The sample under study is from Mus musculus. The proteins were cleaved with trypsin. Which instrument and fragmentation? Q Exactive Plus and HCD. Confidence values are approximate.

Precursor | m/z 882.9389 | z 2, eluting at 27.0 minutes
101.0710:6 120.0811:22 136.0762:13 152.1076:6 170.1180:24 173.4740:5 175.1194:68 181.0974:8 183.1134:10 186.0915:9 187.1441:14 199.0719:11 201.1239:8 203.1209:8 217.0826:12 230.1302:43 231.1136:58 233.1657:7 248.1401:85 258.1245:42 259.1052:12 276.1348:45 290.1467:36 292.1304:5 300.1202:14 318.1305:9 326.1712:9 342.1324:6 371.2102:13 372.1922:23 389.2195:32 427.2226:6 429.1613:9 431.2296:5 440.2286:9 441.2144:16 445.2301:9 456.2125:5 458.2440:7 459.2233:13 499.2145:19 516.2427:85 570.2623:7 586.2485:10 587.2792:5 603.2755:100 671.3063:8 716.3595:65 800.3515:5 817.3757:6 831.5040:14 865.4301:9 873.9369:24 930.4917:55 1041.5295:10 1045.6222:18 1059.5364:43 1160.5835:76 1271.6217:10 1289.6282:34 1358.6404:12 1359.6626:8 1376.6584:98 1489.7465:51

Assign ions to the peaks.
175.1194 = y1; 290.1467 = y2; 516.2427 = y4; 603.2755 = y5; 716.3595 = y6; 930.4917 = y7; 1059.5364 = y8; 1160.5835 = y9; 1289.6282 = y10; 1376.6584 = y11; 1489.7465 = y12; 276.1348 = b2; 389.2195 = b3; 499.2145 = y4-NH3; 586.2485 = y5-NH3; 1041.5295 = y8-H2O; 1271.6217 = y10-H2O; 1358.6404 = y11-H2O; 258.1245 = b2-H2O; 259.1052 = b2-NH3; 371.2102 = b3-H2O; 372.1922 = b3-NH3; 458.2440 = b4-H2O; 459.2233 = b4-NH3; 587.2792 = b5-H2O; 817.3757 = b7-H2O; 101.0710 = a1; 248.1401 = a2; 873.9369 = parent-H2O²⁺; 183.1134 = internal-LS-H2O; 199.0719 = internal-SE-H2O; 201.1239 = internal-LS; 217.0826 = internal-SE; 300.1202 = internal-SET-H2O; 318.1305 = internal-SET; 342.1324 = internal-PED; 427.2226 = internal-LSPE; 429.1613 = internal-SPED; 445.2301 = internal-TEK[+86.0368]; 120.0811 = immonium F

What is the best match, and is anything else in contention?
QFLSETEK[+86.0368]LSPEDR (very likely, 90%)

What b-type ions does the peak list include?
b2 and b3.

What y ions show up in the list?
y1, y2, y4, y5, y6, y7, y8, y9, y10, y11 and y12.